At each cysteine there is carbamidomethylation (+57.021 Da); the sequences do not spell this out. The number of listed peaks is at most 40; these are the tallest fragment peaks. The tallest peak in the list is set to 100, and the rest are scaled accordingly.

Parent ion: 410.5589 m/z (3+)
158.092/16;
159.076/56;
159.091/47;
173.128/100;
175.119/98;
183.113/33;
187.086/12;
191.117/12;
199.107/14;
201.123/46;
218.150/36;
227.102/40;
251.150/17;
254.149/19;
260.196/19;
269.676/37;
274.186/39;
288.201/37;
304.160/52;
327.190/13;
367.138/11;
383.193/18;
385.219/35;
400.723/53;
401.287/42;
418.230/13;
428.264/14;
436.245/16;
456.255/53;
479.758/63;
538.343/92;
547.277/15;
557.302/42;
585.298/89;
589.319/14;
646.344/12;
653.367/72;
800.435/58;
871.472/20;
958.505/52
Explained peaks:
ion	m/z
y(1)-NH3	158.092
b(2)	159.076
internal SL-CO	173.128
y(1)	175.119
internal SL-H2O	183.113
internal SL	201.123
internal HL	251.150
b(3)-H2O	254.149
y(4) 2+	269.676
y(2)	288.201
y(5) 2+	327.190
y(6) 2+	400.723
y(3)	401.287
y(7) 2+	436.245
y(8) 2+	479.758
y(4)	538.343
y(5)	653.367
y(6)	800.435
y(7)	871.472
y(8)	958.505
Peptide: ASLSAFDHLIR 0.99
Modifications: none | Molecular formula: C55H88N16O16 | Precursor mass error: -1.3 ppm | Explained intensity: 61% | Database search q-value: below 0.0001 | Protein: Alkyl hydroperoxide reductase subunit F (ahpF, Q9I6Z2) | Organism: Pseudomonas aeruginosa | Observed mass: 1228.655 Da

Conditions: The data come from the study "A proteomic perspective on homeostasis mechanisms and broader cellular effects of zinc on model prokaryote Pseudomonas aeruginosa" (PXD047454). Material from Pseudomonas aeruginosa PAO1 was analysed. Experimental condition: material: cells; medium: M9 minimal medium; time: 16 h (mid-log phase). Peptides were generated by digestion with trypsin. Measured on Q Exactive.